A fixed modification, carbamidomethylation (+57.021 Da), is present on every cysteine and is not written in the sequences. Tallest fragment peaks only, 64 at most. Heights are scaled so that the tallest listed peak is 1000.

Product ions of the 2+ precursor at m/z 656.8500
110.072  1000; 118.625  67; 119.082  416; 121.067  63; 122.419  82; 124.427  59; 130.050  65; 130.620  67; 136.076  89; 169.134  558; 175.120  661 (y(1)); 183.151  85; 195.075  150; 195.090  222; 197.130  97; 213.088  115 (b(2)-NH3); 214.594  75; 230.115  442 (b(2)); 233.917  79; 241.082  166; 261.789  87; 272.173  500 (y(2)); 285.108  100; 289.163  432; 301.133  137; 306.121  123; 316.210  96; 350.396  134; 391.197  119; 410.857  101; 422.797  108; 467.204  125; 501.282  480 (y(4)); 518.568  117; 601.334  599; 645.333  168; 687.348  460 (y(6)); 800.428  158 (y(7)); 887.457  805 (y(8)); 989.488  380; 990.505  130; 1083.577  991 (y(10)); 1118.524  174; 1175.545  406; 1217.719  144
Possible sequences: {"TQPVSLAN(+0.98)TQPR": "probable, 95%"}
Molecular formula: C55H93N17O20
Calculated mass: 1311.6783 Da
Organism: Homo sapiens
Residues the ladder does not order: T1-Q2, P3-V4, A7-N8, T9-Q10

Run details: Organism: Homo sapiens. Fragmentation was done with HCD.